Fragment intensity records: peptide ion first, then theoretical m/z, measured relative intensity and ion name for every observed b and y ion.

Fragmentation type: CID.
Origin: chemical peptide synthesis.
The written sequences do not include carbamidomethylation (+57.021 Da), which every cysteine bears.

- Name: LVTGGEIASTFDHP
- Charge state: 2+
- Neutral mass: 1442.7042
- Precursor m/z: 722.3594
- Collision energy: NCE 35
# Peak m/z;RelativeIntensity;Ion
213.160;2;b_2
253.130;2;y_2
314.207;4;b_3
368.156;3;y_3
371.229;1;b_4
387.674;1;y_7^2
428.250;2;b_5
444.217;1;y_8^2
508.738;1;y_9^2
515.225;13;y_4
537.249;1;y_10^2
557.293;14;b_6
565.759;1;y_11^2
616.273;100;y_5
616.283;100;y_12^2
664.828;21;b_13^2
665.817;6;y_13^2
670.377;24;b_7
703.305;49;y_6
741.414;18;b_8
774.342;67;y_7
828.446;7;b_9
887.426;33;y_8
929.494;4;b_10
1016.468;7;y_9
1073.490;12;y_10
1076.562;2;b_11
1130.511;17;y_11
1191.589;2;b_12
1231.559;35;y_12
1328.648;3;b_13
1330.627;1;y_13

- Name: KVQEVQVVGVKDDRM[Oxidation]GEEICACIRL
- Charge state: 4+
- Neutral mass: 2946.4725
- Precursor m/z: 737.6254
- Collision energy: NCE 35
# Peak m/z;RelativeIntensity;Ion
228.171;3;b_2
243.140;1;b_4^2
281.163;1;y_4^2
288.203;3;y_2
292.674;1;b_5^2
316.681;1;y_5^2
356.229;4;b_3
356.703;4;b_6^2
396.696;3;y_6^2
398.912;1;b_11^3
401.287;4;y_3
406.237;3;b_7^2
437.254;1;b_12^3
453.238;2;y_7^2
484.282;5;b_9^2
485.272;5;b_4
533.816;5;b_10^2
561.318;13;y_4
582.281;1;y_9^2
584.340;13;b_5
585.260;9;y_14^3
595.649;6;b_16^3
597.864;6;b_11^2
627.959;5;y_15^3
632.355;22;y_5
638.663;11;b_17^3
655.377;16;b_12^2
679.989;31;y_17^3
681.677;32;b_18^3
684.309;15;y_11^2
712.399;23;b_6
713.011;49;y_18^3
719.372;23;b_19^3
746.034;3;y_19^3
762.360;7;y_12^2
772.716;3;b_20^3
792.385;29;y_6
796.395;3;b_21^3
811.467;25;b_7
819.873;42;y_13^2
849.738;1;b_22^3
864.757;46;y_22^3
877.387;36;y_14^2
887.433;7;b_23^3
905.470;17;y_7
910.536;19;b_8
939.467;5;b_24^3
941.434;100;y_15^2
957.491;4;b_17^2
967.557;16;b_9
990.969;45;y_16^2
1019.479;54;y_17^2
1034.512;14;y_8
1066.625;10;b_10
1069.014;8;y_18^2
1078.554;5;b_19^2
1118.548;6;y_19^2
1158.570;6;b_20^2
1163.555;2;y_9
1182.577;9;y_20^2
1194.720;1;b_11
1220.576;4;y_10
1232.111;3;y_21^2
1330.646;1;b_23^2
1360.662;1;y_23^2
1367.612;1;y_11
1638.740;1;y_13

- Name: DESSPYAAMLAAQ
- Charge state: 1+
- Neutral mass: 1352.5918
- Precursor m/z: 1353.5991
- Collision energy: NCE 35
# Peak m/z;RelativeIntensity;Ion
402.235;1;y_4
419.141;1;b_4
516.194;1;b_5
533.275;3;y_5
604.312;3;y_6
675.349;3;y_7
679.257;1;b_6
750.294;2;b_7
821.331;10;b_8
838.413;1;y_8
935.466;18;y_9
952.372;16;b_9
1022.498;4;y_10
1065.456;41;b_10
1109.530;3;y_11
1136.493;79;b_11
1207.530;100;b_12
1238.572;1;y_12

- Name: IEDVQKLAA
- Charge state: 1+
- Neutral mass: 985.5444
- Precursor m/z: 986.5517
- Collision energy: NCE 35
# Peak m/z;RelativeIntensity;Ion
358.161;2;b_3
402.271;6;y_4
457.229;4;b_4
530.330;3;y_5
585.288;15;b_5
629.398;4;y_6
713.383;18;b_6
744.425;5;y_7
826.467;100;b_7
897.504;84;b_8

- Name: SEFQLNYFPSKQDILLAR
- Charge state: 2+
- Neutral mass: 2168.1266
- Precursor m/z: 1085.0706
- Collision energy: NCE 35
# Peak m/z;RelativeIntensity;Ion
359.240;2;y_3
364.150;1;b_3
472.324;4;y_4
492.209;2;b_4
522.314;1;y_9^2
585.408;20;y_5
605.293;3;b_5
644.375;1;y_11^2
671.327;1;b_11^2
700.435;4;y_6
719.336;2;b_6
725.906;1;y_12^2
735.357;1;b_12^2
782.928;5;y_13^2
792.870;1;b_13^2
828.494;9;y_7
839.470;7;y_14^2
849.412;1;b_14^2
882.399;9;b_7
903.499;4;y_15^2
956.589;5;y_8
962.496;1;b_16^2
977.033;22;y_16^2
1029.468;7;b_8
1041.555;3;y_17^2
1043.621;6;y_9
1126.520;1;b_9
1140.674;100;y_10
1213.552;1;b_10
1287.742;48;y_11
1341.647;1;b_11
1450.805;19;y_12
1469.706;1;b_12
1564.848;19;y_13
1584.733;11;b_13
1677.932;4;y_14
1697.817;2;b_14
1805.991;1;y_15
1810.901;1;b_15
1923.985;1;b_16
1995.022;2;b_17

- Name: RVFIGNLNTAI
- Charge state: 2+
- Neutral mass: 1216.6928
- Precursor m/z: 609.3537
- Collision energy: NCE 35
# Peak m/z;RelativeIntensity;Ion
203.139;5;y_2
256.177;3;b_2
287.179;2;b_5^2
304.187;5;y_3
344.200;1;b_6^2
403.245;14;b_3
418.230;6;y_4
457.764;2;b_8^2
508.288;52;b_9^2
516.329;19;b_4
531.314;4;y_5
543.806;100;b_10^2
573.351;3;b_5
645.357;1;y_6
687.394;9;b_6
702.378;11;y_7
800.478;21;b_7
815.462;11;y_8
914.521;14;b_8
962.531;5;y_9
1015.568;23;b_9
1061.599;1;y_10
1086.605;11;b_10

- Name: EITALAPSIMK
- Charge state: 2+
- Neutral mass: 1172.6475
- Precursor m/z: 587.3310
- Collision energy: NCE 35
# Peak m/z;RelativeIntensity;Ion
243.134;6;b_2
278.153;3;y_2
288.165;1;y_5^2
344.182;4;b_3
380.225;2;y_7^2
391.237;1;y_3
415.219;6;b_4
466.268;9;y_9^2
478.269;1;y_4
522.810;1;y_10^2
528.303;18;b_5
575.322;68;y_5
599.340;9;b_6
646.359;100;y_6
696.393;1;b_7
759.443;35;y_7
783.425;1;b_8
830.480;12;y_8
896.509;2;b_9
931.528;30;y_9
1027.549;1;b_10
1044.612;1;y_10

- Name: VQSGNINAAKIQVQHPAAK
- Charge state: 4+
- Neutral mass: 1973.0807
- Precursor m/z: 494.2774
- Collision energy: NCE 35
# Peak m/z;RelativeIntensity;Ion
145.097;1;y_3^2
147.113;1;y_1
175.104;2;y_5^3
218.150;1;y_2
228.134;57;b_2
262.153;2;y_5^2
289.187;1;y_3
293.500;1;y_8^3
315.166;5;b_3
326.182;3;y_6^2
331.194;1;y_9^3
372.188;10;b_4
373.893;2;y_10^3
375.716;4;y_7^2
386.240;13;y_4
397.572;3;y_11^3
421.251;5;y_12^3
439.746;6;y_8^2
459.265;20;y_13^3
496.288;1;y_9^2
523.299;12;y_5
530.290;7;b_15^3
534.974;15;y_15^3
548.809;7;b_11^2
560.335;10;y_10^2
586.320;1;b_17^3
595.854;23;y_11^2
599.315;10;b_6
609.999;14;b_18^3
612.838;5;b_12^2
625.678;45;y_18^3
631.372;44;y_12^2
651.357;8;y_6
688.394;100;y_13^2
713.358;2;b_7
744.936;12;y_14^2
750.426;11;y_7
784.395;1;b_8
801.957;6;y_15^2
830.468;1;y_16^2
843.458;1;b_16^2
855.432;1;b_9
873.984;1;y_17^2
878.484;3;y_8
878.976;3;b_17^2
983.527;1;b_10
991.568;1;y_9
1096.611;1;b_11
1119.663;1;y_10
1224.670;1;b_12

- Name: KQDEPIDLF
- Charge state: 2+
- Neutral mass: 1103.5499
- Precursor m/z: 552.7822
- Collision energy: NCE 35
# Peak m/z;RelativeIntensity;Ion
166.086;10;y_1
251.119;1;b_4^2
257.161;1;b_2
279.170;9;y_2
356.187;1;b_6^2
372.188;2;b_3
394.197;5;y_3
413.701;10;b_7^2
470.243;100;b_8^2
501.230;29;b_4
507.281;1;y_4
598.283;1;b_5
604.334;27;y_5
711.367;19;b_6
733.377;1;y_6
826.394;27;b_7
848.404;1;y_7
939.478;50;b_8
976.462;1;y_8

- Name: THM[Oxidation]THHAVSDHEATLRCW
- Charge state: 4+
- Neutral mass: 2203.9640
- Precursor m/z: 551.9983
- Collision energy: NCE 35
# Peak m/z;RelativeIntensity;Ion
205.097;2;y_1
239.114;17;b_2
261.118;1;y_3^2
278.122;1;b_7^3
311.145;1;b_8^3
312.632;1;b_5^2
317.660;1;y_4^2
340.156;1;b_9^3
358.171;2;y_8^3
365.128;5;y_2
368.184;5;y_5^2
378.498;1;b_10^3
381.161;21;b_6^2
386.149;4;b_3
403.703;3;y_6^2
416.680;16;b_7^2
424.184;53;b_11^3
466.214;5;b_8^2
467.198;4;b_12^3
487.197;2;b_4
490.877;89;b_13^3
509.730;8;b_9^2
521.229;19;y_3
536.753;100;y_8^2
562.255;1;b_15^3
573.599;2;y_14^3
594.267;2;y_9^2
607.281;11;y_15^3
614.288;10;b_16^3
624.256;13;b_5
634.313;18;y_4
635.773;50;b_11^2
637.783;8;y_10^2
656.293;1;y_16^3
667.632;14;b_17^3
687.317;26;y_11^2
700.294;3;b_12^2
701.979;4;y_17^3
722.836;45;y_12^2
735.361;54;y_5
761.315;1;b_6
786.336;1;b_14^2
791.365;11;y_13^2
806.398;61;y_6
832.352;1;b_7
859.894;1;y_14^2
910.418;1;y_15^2
931.420;1;b_8
935.440;13;y_7
1052.465;1;y_17^2
1072.499;1;y_8
1133.479;3;b_10
1274.558;1;y_10

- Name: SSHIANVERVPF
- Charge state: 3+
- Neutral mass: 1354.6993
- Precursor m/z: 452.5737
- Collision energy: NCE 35
# Peak m/z;RelativeIntensity;Ion
156.569;1;b_3^2
166.086;7;y_1
175.071;1;b_2
213.111;1;b_4^2
248.629;1;b_5^2
263.139;49;y_2
305.651;9;b_6^2
312.130;1;b_3
324.179;4;y_5^2
355.185;19;b_7^2
362.207;5;y_3
373.713;32;y_6^2
419.706;7;b_8^2
425.214;4;b_4
430.735;9;y_7^2
466.253;1;y_8^2
496.251;7;b_5
497.757;24;b_9^2
518.309;31;y_4
547.291;100;b_10^2
591.325;2;y_10^2
595.817;29;b_11^2
610.294;22;b_6
634.841;1;y_11^2
647.351;70;y_5
709.363;8;b_7
746.420;8;y_6
838.405;1;b_8
860.462;1;y_7
994.506;1;b_9
1093.575;1;b_10

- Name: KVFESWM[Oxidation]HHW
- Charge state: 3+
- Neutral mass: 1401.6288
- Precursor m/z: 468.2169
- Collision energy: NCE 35
# Peak m/z;RelativeIntensity;Ion
188.123;39;b_3^2
205.097;34;y_1
228.171;4;b_2
240.111;4;y_3^2
296.160;2;b_5^2
313.629;6;y_4^2
342.156;10;y_2
375.239;9;b_3
389.200;6;b_6^2
450.185;100;y_6^2
462.718;58;b_7^2
479.215;9;y_3
504.282;8;b_4
514.706;5;y_7^2
531.247;13;b_8^2
588.240;87;y_8^2
591.314;23;b_5
599.777;47;b_9^2
626.250;15;y_4
637.774;74;y_9^2
777.393;3;b_6
812.330;2;y_5
899.362;3;y_6
924.428;1;b_7
1028.404;1;y_7
1061.487;1;b_8